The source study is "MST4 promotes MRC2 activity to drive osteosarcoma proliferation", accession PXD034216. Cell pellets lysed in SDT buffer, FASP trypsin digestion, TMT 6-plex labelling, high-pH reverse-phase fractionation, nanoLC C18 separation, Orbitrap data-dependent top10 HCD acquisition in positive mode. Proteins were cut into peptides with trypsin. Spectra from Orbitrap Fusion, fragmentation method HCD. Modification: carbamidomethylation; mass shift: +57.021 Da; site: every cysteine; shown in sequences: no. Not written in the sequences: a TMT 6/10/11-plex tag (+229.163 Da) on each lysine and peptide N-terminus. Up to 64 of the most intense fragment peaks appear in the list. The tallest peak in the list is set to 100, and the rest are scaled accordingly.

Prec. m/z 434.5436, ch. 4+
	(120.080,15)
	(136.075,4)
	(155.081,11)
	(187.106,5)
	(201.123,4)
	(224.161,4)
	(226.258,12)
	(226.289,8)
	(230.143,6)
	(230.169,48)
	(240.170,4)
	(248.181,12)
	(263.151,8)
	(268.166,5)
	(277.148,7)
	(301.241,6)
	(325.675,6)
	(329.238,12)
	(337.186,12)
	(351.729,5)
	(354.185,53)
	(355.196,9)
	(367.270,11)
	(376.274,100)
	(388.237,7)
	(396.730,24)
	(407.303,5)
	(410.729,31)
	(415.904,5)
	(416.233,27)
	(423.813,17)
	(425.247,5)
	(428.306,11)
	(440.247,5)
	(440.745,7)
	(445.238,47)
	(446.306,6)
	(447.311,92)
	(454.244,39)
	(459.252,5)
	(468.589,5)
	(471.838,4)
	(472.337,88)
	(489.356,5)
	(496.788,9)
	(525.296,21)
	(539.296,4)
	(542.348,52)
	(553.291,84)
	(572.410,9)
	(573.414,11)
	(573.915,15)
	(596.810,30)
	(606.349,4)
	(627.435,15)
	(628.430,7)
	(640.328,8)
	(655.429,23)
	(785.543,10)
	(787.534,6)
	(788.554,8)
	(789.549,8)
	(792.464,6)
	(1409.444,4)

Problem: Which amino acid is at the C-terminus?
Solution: K (lysine).

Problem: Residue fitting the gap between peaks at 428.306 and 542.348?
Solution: The step is 114.042; asparagine (N) has residue mass 114.043 and matches it.

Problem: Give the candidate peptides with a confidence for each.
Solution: VVNLHPLKK (secure, 99%)

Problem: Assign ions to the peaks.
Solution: whole tag at 230.17 | a1 at 301.24 | b1 at 329.24 | y2²⁺ at 367.27 | y1 at 376.27 | b5-NH3²⁺ at 388.24 | y3²⁺ at 423.81 | b2 at 428.31 | y4²⁺ at 472.34 | b3 at 542.35 | a4 at 627.44 | b4 at 655.43

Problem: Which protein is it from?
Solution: General transcription factor 3C polypeptide 1 (GTF3C1, Q12789), residues 522 to 530.

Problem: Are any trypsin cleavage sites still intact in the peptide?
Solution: The peptide has 1, after K8.